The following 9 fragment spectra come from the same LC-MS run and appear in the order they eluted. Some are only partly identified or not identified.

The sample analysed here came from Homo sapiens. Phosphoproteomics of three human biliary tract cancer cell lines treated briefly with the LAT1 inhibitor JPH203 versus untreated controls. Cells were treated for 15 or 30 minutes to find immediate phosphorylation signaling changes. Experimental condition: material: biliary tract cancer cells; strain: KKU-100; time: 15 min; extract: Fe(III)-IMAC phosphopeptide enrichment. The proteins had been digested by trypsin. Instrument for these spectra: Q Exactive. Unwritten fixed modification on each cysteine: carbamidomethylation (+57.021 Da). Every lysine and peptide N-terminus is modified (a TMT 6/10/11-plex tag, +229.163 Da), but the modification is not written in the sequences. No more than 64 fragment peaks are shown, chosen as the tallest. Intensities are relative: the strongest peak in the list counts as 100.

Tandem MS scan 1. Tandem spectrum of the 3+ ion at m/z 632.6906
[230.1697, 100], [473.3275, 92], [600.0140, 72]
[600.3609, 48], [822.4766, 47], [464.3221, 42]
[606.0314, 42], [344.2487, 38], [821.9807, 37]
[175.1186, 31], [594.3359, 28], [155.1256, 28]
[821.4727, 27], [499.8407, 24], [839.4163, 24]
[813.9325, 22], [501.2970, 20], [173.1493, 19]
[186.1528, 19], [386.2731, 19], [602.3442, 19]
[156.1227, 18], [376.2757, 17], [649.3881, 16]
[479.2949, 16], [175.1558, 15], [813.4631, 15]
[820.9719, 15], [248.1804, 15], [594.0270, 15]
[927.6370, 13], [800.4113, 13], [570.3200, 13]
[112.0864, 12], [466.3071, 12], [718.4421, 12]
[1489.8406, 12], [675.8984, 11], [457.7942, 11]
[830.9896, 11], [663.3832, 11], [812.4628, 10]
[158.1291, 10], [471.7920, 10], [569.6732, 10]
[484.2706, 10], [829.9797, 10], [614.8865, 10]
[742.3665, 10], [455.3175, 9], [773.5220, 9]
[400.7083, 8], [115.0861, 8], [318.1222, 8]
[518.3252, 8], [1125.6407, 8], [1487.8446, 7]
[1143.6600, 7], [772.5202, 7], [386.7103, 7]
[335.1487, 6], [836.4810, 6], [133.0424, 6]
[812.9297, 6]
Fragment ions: 376.2757 y1, 473.3275 y2, 927.6370 y4, 464.3221 y4++, 499.8407 y5++, 614.8865 y7++, 386.2731 b1, 501.2970 b2, 455.3175 y2-H2O, 484.2706 b2-NH3, 570.3200 b3-H3PO4, 800.4113 b5-H3PO4, 400.7083 b5-H3PO4++, 663.3832 b8-H3PO4++, 112.0864 immonium R-NH3, 230.1697 whole tag
Top hit: RDS[+79.9663]TEAPKPK - very likely
PTMs: phosphorylation on S3
Calculated mass: 1895.0486 Da
Mass error: +0.7 ppm
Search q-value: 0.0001
From protein: Integrator complex subunit 1 (INTS1, Q8N201)
Observed mass: 1895.050 Da

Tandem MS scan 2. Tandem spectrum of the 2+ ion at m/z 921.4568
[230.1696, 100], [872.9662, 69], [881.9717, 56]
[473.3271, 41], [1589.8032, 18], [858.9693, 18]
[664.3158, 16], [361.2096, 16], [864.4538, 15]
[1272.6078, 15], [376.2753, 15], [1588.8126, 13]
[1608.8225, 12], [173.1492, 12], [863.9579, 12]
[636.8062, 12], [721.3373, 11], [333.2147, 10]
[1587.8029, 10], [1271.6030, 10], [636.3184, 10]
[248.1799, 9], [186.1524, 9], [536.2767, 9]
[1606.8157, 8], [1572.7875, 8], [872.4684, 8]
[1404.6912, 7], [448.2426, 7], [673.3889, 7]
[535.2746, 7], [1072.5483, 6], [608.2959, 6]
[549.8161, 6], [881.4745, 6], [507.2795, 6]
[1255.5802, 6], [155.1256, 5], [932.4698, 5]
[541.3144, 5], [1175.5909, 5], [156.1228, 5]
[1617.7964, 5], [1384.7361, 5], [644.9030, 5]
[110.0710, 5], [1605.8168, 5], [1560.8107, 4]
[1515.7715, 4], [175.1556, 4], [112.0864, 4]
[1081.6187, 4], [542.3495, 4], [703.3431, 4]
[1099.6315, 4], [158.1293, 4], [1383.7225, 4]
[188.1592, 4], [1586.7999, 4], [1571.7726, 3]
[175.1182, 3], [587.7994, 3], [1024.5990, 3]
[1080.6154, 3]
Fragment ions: 376.2753 y1, 473.3271 y2, 361.2096 b1, 448.2426 b2, 535.2746 b3, 664.3158 b4, 721.3373 b5, 536.2767 b8++, 542.3495 y3-H3PO4, 673.3889 y4-H3PO4, 1080.6154 y8-H3PO4, 1383.7225 y11-H3PO4, 1271.6030 b10-H3PO4, 333.2147 a1, 507.2795 a3, 636.3184 a4, 872.4684 precursor-H3PO4++, 112.0864 immonium R-NH3, 230.1696 whole tag, 1081.6187 y8-H3PO4 iso1, 1272.6078 b10-H3PO4 iso1, 1384.7361 y11-H3PO4 iso1
Top hit: MSSEGPPRMS[+79.9663]PK - near certain
PTMs: phosphorylation on S10
Calculated mass: 1840.8982 Da
Mass error: +0.4 ppm
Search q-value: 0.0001
From protein: Ataxin-2 (ATXN2, Q99700)
Observed mass: 1840.899 Da

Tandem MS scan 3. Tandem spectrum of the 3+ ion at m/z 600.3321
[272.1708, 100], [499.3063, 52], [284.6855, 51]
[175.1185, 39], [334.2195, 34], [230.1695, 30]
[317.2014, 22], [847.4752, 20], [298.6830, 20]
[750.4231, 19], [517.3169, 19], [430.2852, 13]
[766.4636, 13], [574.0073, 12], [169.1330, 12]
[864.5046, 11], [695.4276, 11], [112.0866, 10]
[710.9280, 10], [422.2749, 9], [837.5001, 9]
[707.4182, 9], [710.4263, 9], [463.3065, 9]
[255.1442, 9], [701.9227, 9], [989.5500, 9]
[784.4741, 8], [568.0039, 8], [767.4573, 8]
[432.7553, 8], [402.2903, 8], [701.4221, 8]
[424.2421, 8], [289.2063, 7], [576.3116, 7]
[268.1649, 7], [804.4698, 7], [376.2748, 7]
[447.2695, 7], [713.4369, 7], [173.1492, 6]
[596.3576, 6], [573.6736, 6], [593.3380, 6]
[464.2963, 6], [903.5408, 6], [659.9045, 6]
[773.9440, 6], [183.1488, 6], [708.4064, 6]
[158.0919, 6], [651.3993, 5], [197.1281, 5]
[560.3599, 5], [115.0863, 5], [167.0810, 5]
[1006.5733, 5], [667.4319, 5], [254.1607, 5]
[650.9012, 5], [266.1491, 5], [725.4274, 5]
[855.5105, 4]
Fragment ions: 175.1185 y1, 272.1708 y2, 767.4573 y6, 864.5046 y7, 432.7553 y7++, 1006.5733 y9, 317.2014 b1, 430.2852 b2, 158.0919 y1-NH3, 254.1607 y2-H2O, 255.1442 y2-NH3, 750.4231 y6-NH3, 847.4752 y7-NH3, 424.2421 y7-NH3++, 989.5500 y9-NH3, 593.3380 y11-NH3++, 499.3063 b3-H3PO4, 596.3576 b4-H3PO4, 695.4276 b5-H3PO4, 766.4636 b6-H3PO4, 837.5001 b7-H3PO4, 650.9012 b11-H3PO4++, 289.2063 a1, 402.2903 a2, 169.1330 int. PV-CO, 197.1281 int. PV, 266.1491 int. APP, 268.1649 int. PVA, 464.2963 int. PPLR, 112.0866 immonium R-NH3, 230.1695 whole tag, 651.3993 b11-H3PO4++ iso1
Top hit: SLS[+79.9663]PVAAPPLREPR - near certain
PTMs: phosphorylation on S3
Calculated mass: 1797.9705 Da
Mass error: +2.2 ppm
From protein: Putative RNA-binding protein 15B (RBM15B, Q8NDT2)
Observed mass: 1797.974 Da

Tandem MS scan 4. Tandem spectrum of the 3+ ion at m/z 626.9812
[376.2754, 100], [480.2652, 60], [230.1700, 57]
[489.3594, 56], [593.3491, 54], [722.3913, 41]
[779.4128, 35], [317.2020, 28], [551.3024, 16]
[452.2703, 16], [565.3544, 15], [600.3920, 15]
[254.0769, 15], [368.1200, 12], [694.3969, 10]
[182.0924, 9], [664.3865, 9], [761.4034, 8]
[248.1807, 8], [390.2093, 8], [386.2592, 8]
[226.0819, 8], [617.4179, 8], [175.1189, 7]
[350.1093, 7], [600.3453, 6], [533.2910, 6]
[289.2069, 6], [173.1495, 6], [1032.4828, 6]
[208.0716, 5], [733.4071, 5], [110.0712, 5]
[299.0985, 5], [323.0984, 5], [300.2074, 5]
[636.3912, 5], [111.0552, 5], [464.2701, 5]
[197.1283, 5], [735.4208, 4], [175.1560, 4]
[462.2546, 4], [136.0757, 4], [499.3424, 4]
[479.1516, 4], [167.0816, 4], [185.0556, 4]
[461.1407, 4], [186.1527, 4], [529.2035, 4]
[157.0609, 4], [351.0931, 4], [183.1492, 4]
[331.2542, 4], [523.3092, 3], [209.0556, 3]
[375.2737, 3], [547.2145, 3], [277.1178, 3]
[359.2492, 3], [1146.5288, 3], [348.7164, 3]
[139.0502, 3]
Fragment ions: 376.2754 y1, 489.3594 y2, 617.4179 y3, 317.2020 b1, 480.2652 b2, 593.3491 b3, 722.3913 b4, 779.4128 b5, 359.2492 y1-NH3, 600.3920 y3-NH3, 462.2546 b2-H2O, 761.4034 b5-H2O, 289.2069 a1, 452.2703 a2, 565.3544 a3, 694.3969 a4, 136.0757 immonium Y, 230.1700 whole tag
Top hit: SYLEGSS[+79.9663]DNQLK - likely; or SYLEGS[+79.9663]SDNQLK - long shot
From protein: Probable ATP-dependent RNA helicase DDX20 (DDX20, Q9UHI6)
Observed mass: 1877.922 Da

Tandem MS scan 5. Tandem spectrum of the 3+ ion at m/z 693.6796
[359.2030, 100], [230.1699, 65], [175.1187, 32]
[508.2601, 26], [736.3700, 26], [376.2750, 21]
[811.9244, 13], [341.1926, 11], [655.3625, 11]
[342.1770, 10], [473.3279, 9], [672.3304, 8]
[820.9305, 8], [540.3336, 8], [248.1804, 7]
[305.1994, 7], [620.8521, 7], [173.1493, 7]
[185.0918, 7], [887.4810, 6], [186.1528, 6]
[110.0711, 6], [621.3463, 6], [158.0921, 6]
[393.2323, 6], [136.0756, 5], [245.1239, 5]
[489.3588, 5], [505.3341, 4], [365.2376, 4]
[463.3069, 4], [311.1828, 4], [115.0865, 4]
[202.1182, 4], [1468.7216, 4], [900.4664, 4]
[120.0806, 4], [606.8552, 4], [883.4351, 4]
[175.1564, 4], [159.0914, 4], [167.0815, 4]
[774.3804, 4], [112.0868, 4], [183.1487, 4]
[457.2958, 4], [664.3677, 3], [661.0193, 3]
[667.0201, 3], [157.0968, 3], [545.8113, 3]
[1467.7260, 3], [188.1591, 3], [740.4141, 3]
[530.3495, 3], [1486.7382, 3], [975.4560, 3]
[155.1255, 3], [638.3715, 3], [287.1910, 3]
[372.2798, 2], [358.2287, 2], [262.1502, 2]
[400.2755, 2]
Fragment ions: 175.1187 y1, 262.1502 y2, 359.2030 y3, 672.3304 y6, 393.2323 b1, 508.2601 b2, 621.3463 b3, 736.3700 b4, 883.4351 b5, 620.8521 b6++, 158.0921 y1-NH3, 245.1239 y2-NH3, 341.1926 y3-H2O, 342.1770 y3-NH3, 655.3625 b7-H3PO4++, 1486.7382 b8-H2O, 811.9244 b10-H3PO4++, 365.2376 a1, 661.0193 precursor-H3PO4+++, 157.0968 int. PS-CO, 167.0815 int. PS-H2O, 185.0918 int. PS, 505.3341 int. FK, 112.0868 immonium R-NH3, 120.0806 immonium F, 136.0756 immonium Y, 230.1699 whole tag
Top hit: YDLDFKS[+79.9663]PTDPSR - very likely; or YDLDFKSPT[+79.9663]DPSR - long shot
PTMs: phosphorylation on S7
Calculated mass: 2078.0127 Da
Mass error: +2.0 ppm
From protein: Gamma-enolase (ENO2, P09104)
Observed mass: 2078.017 Da

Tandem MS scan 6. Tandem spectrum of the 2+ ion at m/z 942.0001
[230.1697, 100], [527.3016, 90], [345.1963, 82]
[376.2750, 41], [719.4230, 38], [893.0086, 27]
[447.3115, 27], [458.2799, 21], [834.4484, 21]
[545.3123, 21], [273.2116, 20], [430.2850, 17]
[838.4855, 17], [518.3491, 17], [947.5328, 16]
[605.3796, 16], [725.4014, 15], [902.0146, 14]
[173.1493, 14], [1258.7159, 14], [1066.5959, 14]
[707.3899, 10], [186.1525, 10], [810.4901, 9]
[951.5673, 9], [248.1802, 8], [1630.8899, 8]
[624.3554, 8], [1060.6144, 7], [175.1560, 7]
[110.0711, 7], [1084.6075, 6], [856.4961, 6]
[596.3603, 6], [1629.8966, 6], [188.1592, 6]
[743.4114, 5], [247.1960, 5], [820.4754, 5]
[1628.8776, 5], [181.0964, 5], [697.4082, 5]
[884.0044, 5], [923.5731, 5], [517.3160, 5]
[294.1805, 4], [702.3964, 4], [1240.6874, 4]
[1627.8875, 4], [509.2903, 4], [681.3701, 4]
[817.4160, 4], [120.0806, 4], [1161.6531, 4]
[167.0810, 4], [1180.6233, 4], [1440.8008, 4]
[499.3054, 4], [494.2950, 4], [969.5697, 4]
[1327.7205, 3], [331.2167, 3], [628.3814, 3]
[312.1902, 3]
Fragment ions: 376.2750 y1, 447.3115 y2, 518.3491 y3, 605.3796 y4, 719.4230 y5, 834.4484 y6, 947.5328 y7, 1060.6144 y8, 1258.7159 y10, 345.1963 b1, 458.2799 b2, 702.3964 y5-NH3, 817.4160 y6-NH3, 527.3016 b3-H3PO4, 624.3554 b4-H3PO4, 725.4014 b5-H3PO4, 838.4855 b6-H3PO4, 951.5673 b7-H3PO4, 1066.5959 b8-H3PO4, 430.2850 a2, 893.0086 precursor-H3PO4++, 294.1805 int. PTL-H2O, 312.1902 int. PTL, 230.1697 whole tag
Top hit: DLS[+79.9663]PTLIDNSAAK - very likely
PTMs: phosphorylation on S3
Calculated mass: 1881.9855 Da
Mass error: +0.1 ppm
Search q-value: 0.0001
From protein: CTTNBP2 N-terminal-like protein (CTTNBP2NL, Q9P2B4)
Observed mass: 1881.986 Da

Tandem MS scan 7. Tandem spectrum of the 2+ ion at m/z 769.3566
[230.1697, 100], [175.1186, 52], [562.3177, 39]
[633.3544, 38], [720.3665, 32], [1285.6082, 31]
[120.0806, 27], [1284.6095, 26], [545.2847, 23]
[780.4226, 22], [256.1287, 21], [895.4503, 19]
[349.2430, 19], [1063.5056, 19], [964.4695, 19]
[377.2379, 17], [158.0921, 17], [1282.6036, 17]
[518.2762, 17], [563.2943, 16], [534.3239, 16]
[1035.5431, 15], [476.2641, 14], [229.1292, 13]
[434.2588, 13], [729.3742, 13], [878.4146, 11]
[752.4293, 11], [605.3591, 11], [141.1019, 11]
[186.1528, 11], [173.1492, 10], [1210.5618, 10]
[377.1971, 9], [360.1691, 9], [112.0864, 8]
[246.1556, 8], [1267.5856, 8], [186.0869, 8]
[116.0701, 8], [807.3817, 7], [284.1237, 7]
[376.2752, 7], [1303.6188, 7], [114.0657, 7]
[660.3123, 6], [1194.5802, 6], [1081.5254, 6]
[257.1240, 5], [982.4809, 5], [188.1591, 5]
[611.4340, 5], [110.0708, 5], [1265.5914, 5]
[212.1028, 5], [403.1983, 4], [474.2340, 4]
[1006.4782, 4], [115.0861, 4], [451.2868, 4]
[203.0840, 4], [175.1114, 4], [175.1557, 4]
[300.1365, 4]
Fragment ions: 175.1186 y1, 246.1556 y2, 377.1971 y3, 476.2641 y4, 377.2379 b1, 434.2588 b2, 562.3177 b3, 633.3544 b4, 780.4226 b5, 895.4503 b6, 158.0921 y1-NH3, 229.1292 y2-NH3, 360.1691 y3-NH3, 660.3123 y6-H3PO4, 807.3817 y7-H3PO4, 1006.4782 y9-H3PO4, 1063.5056 y10-H3PO4, 878.4146 b6-NH3, 964.4695 b7-H3PO4, 1194.5802 b9-H3PO4, 349.2430 a1, 534.3239 a3, 605.3591 a4, 752.4293 a5, 720.3665 precursor-H3PO4++, 186.0869 int. GQ, 203.0840 int. MA, 257.1240 int. GQA, 112.0864 immonium R-NH3, 120.0806 immonium F, 230.1697 whole tag
Top hit: FGQAFDS[+79.9663]VMAR - near certain
PTMs: phosphorylation on S7
Calculated mass: 1536.6999 Da
Mass error: -0.8 ppm
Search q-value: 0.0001
From protein: Tyrosine-protein kinase receptor TYRO3 (TYRO3, Q06418)
Observed mass: 1536.699 Da

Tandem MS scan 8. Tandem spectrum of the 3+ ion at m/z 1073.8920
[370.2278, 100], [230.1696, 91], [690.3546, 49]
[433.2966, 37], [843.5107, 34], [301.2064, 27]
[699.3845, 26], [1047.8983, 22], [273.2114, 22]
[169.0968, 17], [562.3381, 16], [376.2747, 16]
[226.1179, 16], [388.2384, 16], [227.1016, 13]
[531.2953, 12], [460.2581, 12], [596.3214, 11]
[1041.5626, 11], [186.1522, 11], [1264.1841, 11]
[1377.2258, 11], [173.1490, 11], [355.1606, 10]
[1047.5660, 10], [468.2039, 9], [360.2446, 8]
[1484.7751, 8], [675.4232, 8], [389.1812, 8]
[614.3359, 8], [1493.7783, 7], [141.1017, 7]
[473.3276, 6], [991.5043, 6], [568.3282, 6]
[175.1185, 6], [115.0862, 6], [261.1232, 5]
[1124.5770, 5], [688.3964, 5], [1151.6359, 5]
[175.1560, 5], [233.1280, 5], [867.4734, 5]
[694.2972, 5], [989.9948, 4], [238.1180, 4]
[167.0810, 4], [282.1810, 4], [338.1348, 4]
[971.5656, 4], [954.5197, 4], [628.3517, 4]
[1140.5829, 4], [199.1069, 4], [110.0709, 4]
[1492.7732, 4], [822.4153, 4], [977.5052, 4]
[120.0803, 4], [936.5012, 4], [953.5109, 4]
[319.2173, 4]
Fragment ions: 376.2747 y1, 433.2966 y2, 562.3381 y3, 675.4232 y4, 843.5107 y6, 971.5656 y7, 301.2064 b1, 468.2039 b2, 694.2972 b4, 370.2278 b2-H3PO4, 596.3214 b4-H3PO4, 822.4153 b6-H3PO4, 273.2114 a1, 282.1810 int. PAL, 389.1812 int. PYQ, 230.1696 whole tag
Top hit: AS[+79.9663]PEPELQLRPYQMEVAQPALEGK - very likely; or ASPEPELQLRPY[+79.9663]QMEVAQPALEGK - long shot
PTMs: phosphorylation on S2
Calculated mass: 3218.6452 Da
Mass error: +2.8 ppm
From protein: Interferon-induced helicase C domain-containing protein 1 (IFIH1, Q9BYX4)
Observed mass: 3218.654 Da

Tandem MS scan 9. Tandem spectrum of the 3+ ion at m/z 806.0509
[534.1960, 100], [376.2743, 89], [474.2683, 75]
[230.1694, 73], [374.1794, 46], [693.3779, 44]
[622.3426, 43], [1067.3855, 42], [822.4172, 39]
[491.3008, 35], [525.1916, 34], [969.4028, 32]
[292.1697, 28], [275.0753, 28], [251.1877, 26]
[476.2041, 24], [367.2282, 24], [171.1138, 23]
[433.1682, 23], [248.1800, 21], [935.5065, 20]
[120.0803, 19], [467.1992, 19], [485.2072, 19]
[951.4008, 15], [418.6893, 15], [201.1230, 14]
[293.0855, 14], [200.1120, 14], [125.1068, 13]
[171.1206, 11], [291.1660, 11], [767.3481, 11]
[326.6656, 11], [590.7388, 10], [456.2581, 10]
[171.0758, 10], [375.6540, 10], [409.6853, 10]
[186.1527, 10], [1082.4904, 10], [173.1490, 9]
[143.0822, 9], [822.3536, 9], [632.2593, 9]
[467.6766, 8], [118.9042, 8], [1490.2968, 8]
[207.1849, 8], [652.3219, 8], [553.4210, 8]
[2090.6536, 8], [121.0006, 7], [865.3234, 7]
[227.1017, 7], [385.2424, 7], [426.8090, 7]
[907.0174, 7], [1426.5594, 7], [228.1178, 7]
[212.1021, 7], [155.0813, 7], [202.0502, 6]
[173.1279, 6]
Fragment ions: 376.2743 y1, 491.3008 y2, 622.3426 y3, 693.3779 y4, 822.4172 y5, 935.5065 y6, 367.2282 b1, 375.6540 b4++, 865.3234 b5, 433.1682 b5++, 1067.3855 b7, 534.1960 b7++, 590.7388 b8++, 652.3219 b4-H3PO4, 326.6656 b4-H3PO4++, 767.3481 b5-H3PO4, 467.6766 b6-H2O++, 969.4028 b7-H3PO4, 485.2072 b7-H3PO4++, 525.1916 b7-H2O++, 1082.4904 b8-H3PO4, 632.2593 b9-H2O++, 173.1279 int. SL-CO, 201.1230 int. SL, 230.1694 whole tag
Top hit: HS[+79.9663]SEDSDITSLIEAMDK - toss-up; or HSS[+79.9663]EDSDITSLIEAMDK - toss-up
From protein: Transmembrane protein 131 (TMEM131, Q92545)
Observed mass: 2415.131 Da